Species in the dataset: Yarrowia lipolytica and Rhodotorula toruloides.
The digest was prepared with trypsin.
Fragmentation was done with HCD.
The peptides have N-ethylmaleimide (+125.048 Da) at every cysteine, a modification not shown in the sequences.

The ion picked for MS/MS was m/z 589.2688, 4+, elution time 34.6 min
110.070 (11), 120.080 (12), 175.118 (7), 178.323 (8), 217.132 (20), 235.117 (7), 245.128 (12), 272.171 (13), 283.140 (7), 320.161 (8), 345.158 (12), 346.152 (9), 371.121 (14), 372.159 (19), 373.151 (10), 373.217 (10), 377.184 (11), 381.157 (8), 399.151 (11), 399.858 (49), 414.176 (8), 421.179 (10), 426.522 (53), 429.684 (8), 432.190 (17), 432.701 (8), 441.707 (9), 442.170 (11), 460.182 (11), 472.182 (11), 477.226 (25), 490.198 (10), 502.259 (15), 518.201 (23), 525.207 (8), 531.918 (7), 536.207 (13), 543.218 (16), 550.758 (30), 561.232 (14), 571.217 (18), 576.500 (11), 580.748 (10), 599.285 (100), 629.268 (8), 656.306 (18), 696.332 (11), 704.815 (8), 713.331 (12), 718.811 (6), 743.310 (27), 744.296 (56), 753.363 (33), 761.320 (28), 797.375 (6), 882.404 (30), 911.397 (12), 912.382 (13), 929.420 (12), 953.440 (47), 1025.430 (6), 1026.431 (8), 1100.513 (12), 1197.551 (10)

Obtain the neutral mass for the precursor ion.
Mass (neutral) 2353.046 Da, computed as (m/z − 1.00728) × 4.

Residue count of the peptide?
A total of 22 residues.

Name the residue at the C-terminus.
That is arginine (R).

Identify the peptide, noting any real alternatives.
QPHPADDPANNPFAEGGHETPR [0.99]

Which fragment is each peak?
110.070: imm. H
120.080: imm. F
175.118: y1
217.132: int. PF-CO
235.117: int. PH
245.128: int. PF
272.171: y2
283.140: int. PAN
320.161: y5++
346.152: b3-NH3
372.159: b7-H2O++
373.217: y3
377.184: y7++
381.157: b7++
399.151: int. PADD
399.858: y11+++
421.179: b8-NH3++
429.684: b8++
432.701: y8-H2O++
441.707: y8++
477.226: y9++
502.259: y4
531.918: y15+++
550.758: y10++
599.285: y11++
629.268: b6-NH3
656.306: y12++
696.332: y6
704.815: y13-NH3++
713.331: y13++
743.310: b7-H2O
744.296: b7-NH3
753.363: y7
761.320: b7
797.375: y15++
882.404: y8
911.397: b9-H2O
912.382: b9-NH3
929.420: b9
953.440: y9
1025.430: b10-H2O
1026.431: b10-NH3
1100.513: y10
1197.551: y11

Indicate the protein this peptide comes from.
BY PROTMAP: gi|472582612|gb|EMS20290.1| E3 ubiquitin-protein ligase RNF115/126 [Rhodosporidium toruloides NP11] (FGENESH: predicted gene_5.346, A0A0K3CEG4, Rhodotorula toruloides), residues 180 to 201.

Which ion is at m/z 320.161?
The ion y5++ accounts for m/z 320.161: the last 5 residues (HETPR), charge 2+.

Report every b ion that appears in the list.
b7, b8 and b9.

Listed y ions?
y1, y2, y3, y4, y5, y6, y7, y8, y9, y10, y11, y12, y13 and y15.